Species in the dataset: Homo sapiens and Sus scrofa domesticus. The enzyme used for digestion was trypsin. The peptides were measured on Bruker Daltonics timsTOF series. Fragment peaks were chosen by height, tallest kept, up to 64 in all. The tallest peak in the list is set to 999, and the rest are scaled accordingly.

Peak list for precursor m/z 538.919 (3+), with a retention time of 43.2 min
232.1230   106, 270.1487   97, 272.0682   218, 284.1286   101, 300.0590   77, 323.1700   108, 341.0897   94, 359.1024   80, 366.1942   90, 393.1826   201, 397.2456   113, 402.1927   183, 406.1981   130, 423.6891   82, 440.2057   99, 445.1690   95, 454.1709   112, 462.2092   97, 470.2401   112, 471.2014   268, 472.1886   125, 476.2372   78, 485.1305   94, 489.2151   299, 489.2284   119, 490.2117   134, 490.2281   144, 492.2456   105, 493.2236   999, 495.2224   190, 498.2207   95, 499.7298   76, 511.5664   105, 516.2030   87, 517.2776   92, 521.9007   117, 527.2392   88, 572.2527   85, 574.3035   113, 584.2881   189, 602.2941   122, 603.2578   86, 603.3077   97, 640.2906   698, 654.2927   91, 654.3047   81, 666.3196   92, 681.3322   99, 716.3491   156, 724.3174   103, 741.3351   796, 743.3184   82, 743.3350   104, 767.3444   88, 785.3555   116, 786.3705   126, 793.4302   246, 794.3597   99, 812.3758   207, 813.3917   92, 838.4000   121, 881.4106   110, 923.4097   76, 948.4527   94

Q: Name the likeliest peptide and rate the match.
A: QC(+57.02)SIINSATFSAC(+57.02)R (confidence 99%)

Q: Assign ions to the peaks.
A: y4 at 493.22, y5 at 640.29, y6 at 741.34, y7 at 812.38, b4 at 489.22, b5 at 602.29, b6 at 716.35, y6-NH3 at 724.32, y7-H2O at 794.36, y8-H2O at 881.41, y9-H2O 2+ at 498.22, b2-NH3 at 272.07, b3-NH3 at 359.10, b4-H2O at 471.20, b4-NH3 at 472.19, b5-H2O at 584.29, b7-H2O at 785.36, a5 at 574.30

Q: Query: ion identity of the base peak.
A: The peak at m/z 493.2236 is assigned to y4, which represents the last 4 residues (SACR), charge 1+.

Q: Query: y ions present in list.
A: y4, y5, y6 and y7.